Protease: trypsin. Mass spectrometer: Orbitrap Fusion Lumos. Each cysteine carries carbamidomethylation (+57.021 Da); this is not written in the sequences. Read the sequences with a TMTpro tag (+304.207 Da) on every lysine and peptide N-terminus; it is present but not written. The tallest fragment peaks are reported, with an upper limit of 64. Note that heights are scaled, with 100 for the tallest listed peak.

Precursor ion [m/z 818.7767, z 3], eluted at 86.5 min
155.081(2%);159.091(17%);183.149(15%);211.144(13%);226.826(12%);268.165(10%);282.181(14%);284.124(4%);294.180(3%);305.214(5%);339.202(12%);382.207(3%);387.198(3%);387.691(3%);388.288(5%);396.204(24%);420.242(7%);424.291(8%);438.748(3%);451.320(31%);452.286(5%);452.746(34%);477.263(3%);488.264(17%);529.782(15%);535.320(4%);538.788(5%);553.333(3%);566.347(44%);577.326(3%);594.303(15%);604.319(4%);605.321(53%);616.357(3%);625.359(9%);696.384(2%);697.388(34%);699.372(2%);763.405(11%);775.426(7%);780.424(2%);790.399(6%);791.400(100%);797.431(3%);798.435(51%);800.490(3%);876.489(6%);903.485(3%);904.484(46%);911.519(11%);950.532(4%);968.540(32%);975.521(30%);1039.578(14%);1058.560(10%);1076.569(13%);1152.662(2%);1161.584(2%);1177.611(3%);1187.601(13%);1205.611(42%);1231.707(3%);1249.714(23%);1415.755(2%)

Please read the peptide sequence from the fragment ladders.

The precursor appears at m/z 818.7767 with charge 3+; its neutral mass is 2453.308 Da.

Reading from the C-terminal end, the y series starts at water plus a proton (19.018):
y1 451.320: +432.302 = K(+304.21)
y2 566.347: +115.027 = D
y3 697.388: +131.041 = M
y4 798.435: +101.047 = T
y5 911.519: +113.084 = L/I
y6 968.540: +57.021 = G
y7 1039.578: +71.038 = A
y8 1152.662: +113.084 = L/I
y9 1249.714: +97.052 = P
Remaining mass between the last y ion and MH+: 1204.60 = a gap, left open

Beginning at a proton (1.007), read the b ions from the N-terminus:
b1 420.242: +419.235 = D with the terminal +304.21
b2 477.263: +57.021 = G
b3 605.321: +128.058 = Q
b4 791.400: +186.079 = W
b5 904.484: +113.084 = L/I
b6 975.521: +71.037 = A
b7 1076.569: +101.048 = T
b8 1205.611: +129.042 = E
b10 1415.755: +210.144 = perhaps L/I + P (order unknown)

Assigned peptide DGQWIATEPLAGLTMDK, theoretical mass 2453.312 Da. These steps cannot tell L from I.

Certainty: 99%
Ion assignments:
451.320,y(1)
566.347,y(2)
697.388,y(3)
798.435,y(4)
911.519,y(5)
968.540,y(6)
1039.578,y(7)
1152.662,y(8)
1249.714,y(9)
625.359,y(9) 2+
420.242,b(1)
477.263,b(2)
605.321,b(3)
791.400,b(4)
904.484,b(5)
975.521,b(6)
1076.569,b(7)
1205.611,b(8)
1415.755,b(10)
780.424,y(4)-H2O
950.532,y(6)-H2O
1231.707,y(9)-H2O
616.357,y(9)-H2O 2+
1058.560,b(7)-H2O
1187.601,b(8)-H2O
577.326,a(3)
763.405,a(4)
876.489,a(5)
1177.611,a(8)
183.149,PL-CO internal
211.144,PL internal
282.181,PLA internal
339.202,PLAG internal
452.286,PLAGL internal
553.333,PLAGLT internal
159.091,imm W
305.214,cleaved tag